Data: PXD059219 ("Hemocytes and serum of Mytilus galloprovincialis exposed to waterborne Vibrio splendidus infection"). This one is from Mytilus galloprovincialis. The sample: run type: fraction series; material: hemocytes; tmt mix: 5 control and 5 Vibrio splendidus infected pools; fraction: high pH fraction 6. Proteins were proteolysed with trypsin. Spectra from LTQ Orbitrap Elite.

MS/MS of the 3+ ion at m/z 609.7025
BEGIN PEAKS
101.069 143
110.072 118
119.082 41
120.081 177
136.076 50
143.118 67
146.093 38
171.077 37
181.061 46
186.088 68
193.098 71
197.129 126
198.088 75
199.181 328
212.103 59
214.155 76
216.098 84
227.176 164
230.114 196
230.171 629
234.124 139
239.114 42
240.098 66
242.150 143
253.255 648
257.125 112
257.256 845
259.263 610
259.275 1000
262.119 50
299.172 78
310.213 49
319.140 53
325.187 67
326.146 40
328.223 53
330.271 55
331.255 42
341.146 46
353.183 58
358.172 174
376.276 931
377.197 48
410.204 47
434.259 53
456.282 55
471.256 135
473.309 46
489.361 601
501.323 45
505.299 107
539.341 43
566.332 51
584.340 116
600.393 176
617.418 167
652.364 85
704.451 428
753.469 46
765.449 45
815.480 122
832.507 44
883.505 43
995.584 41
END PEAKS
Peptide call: LLTQQIQGLQSQLK(tmt) (confident, 99%)
Monoisotopic mass: 1826.0828 Da | Bonds covered: 9 of 13 | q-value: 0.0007 | Organism: Mytilus galloprovincialis | Measured neutral mass: 1826.086 Da | Residues whose order the peaks leave open: I6-L9
Ions assigned:
101.069 imm. Q
199.181 a2+
227.176 b2+
230.171 tag ion
299.172 internal IQG
310.213 b3-H2O+
328.223 b3+
358.172 internal TQQ
376.276 y1+
456.282 b4+
471.256 internal LTQQ
489.361 y2+
566.332 b5-H2O+
584.340 b5+
600.393 y3-NH3+
617.418 y3+
704.451 y4+
815.480 y5-NH3+
832.507 y5+
995.584 b9+